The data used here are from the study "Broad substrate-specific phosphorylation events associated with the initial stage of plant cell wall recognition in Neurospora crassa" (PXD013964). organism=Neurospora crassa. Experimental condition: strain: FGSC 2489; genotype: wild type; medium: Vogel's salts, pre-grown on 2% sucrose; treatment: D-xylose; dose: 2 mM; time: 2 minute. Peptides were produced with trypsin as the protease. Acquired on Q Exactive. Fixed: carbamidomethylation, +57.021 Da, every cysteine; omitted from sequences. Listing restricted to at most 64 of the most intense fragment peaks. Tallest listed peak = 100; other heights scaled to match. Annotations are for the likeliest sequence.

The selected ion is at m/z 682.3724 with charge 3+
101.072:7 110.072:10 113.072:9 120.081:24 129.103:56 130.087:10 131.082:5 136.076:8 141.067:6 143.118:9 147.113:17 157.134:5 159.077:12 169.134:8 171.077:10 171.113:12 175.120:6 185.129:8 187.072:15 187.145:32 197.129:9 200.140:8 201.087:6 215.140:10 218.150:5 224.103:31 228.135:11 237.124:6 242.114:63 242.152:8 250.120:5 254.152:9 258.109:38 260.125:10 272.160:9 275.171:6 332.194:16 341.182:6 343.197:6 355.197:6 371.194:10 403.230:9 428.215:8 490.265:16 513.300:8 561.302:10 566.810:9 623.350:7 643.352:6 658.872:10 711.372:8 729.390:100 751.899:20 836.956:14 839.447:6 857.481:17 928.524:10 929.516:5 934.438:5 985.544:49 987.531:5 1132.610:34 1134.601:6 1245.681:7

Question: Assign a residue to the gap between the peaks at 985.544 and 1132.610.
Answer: A difference of 147.066 is observed; it matches phenylalanine (F), residue mass 147.068.

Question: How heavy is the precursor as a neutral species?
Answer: A neutral mass of 2044.095 Da follows from (m/z − 1.00728) × 3.

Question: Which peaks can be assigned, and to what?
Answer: 147.113 = y1, 218.150 = y2, 275.171 = y3, 332.194 = y4, 403.230 = y5, 490.265 = y6, 561.302 = y7, 857.481 = y10, 928.524 = y11, 985.544 = y12, 1132.610 = y13, 566.810 = y13++, 1245.681 = y14, 623.350 = y14++, 751.899 = y17++, 836.956 = y19++, 987.531 = y22++, 159.077 = b2, 260.125 = b3, 729.390 = b8, 658.872 = b14++, 129.103 = y1-H2O, 130.087 = y1-NH3, 200.140 = y2-H2O, 237.124 = y6-NH3++, 141.067 = b2-H2O, 242.114 = b3-H2O, 355.197 = b4-H2O, 711.372 = b8-H2O, 131.082 = a2, 143.118 = internal LG-CO, 157.134 = internal AL-CO, 171.113 = internal LG, 185.129 = internal AL, 187.072 = internal GE, 187.145 = internal TL-CO, 197.129 = internal TL-H2O, 201.087 = internal EA, 215.140 = internal TL, 228.135 = internal GLG, 254.152 = internal TLG-H2O, 258.109 = internal GEA, 272.160 = internal TLG, 371.194 = internal LGEA, 120.081 = F immonium

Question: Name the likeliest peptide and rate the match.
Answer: ASTLGLGEALFGAKPAASAGGAK
P(correct): 99%

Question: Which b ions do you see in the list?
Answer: b2, b3, b8 and b14.

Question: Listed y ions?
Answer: y1, y2, y3, y4, y5, y6, y7, y10, y11, y12, y13, y14, y17, y19 and y22.

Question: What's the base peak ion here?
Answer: mz=729.390; ion=b8; description=the first 8 residues (ASTLGLGE), charge 1+